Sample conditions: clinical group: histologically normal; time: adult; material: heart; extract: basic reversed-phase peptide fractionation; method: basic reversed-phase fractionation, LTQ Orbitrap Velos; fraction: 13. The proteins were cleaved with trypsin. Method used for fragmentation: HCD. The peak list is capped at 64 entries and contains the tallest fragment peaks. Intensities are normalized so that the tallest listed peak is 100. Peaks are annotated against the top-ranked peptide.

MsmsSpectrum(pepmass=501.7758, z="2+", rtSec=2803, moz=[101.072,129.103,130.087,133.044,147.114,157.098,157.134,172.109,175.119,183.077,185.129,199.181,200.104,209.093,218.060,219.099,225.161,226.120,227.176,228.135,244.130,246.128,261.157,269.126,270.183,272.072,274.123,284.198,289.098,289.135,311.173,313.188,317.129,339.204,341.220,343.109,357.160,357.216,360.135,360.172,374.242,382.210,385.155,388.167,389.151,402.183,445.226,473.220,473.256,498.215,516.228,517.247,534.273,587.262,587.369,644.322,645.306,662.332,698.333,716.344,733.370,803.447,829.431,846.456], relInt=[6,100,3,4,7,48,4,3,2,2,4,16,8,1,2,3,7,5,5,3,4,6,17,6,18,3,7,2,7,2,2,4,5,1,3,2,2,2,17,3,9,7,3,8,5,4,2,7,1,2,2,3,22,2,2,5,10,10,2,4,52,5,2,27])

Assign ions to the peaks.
{"y1 +K": 147.114, "y2 +N": 261.157, "y3 +L": 374.242, "y4 +C[+57.0215]": 534.273, "y5 +Q": 662.332, "y6 +A": 733.370, "y7 +I": 846.456, "b1 +[+43.0058]-I": 157.098, "b2 +I": 270.183, "b3 +A": 341.220, "y1-NH3": 130.087, "y2-NH3": 244.130, "y3-NH3": 357.216, "y4-NH3": 517.247, "y5-NH3": 645.306, "y6-NH3": 716.344, "y7-NH3": 829.431, "a1": 129.103, "internal-IA-CO": 157.134, "internal-AQ-CO": 172.109, "internal-IA": 185.129, "internal-AQ": 200.104, "internal-LN": 228.135, "internal-C[+57.0215]L-CO": 246.128, "internal-C[+57.0215]L": 274.123, "internal-QC[+57.0215]": 289.098, "internal-IAQ": 313.188, "internal-AQC[+57.0215]": 360.135, "internal-C[+57.0215]LN": 388.167, "internal-QC[+57.0215]L": 402.183, "internal-IAQC[+57.0215]": 473.220, "internal-QC[+57.0215]LN": 516.228, "immonium Q": 101.072, "immonium C(cam)": 133.044}

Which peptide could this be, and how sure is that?
* [+43.0058]-IIAQC[+57.0215]LNK, probability 0.99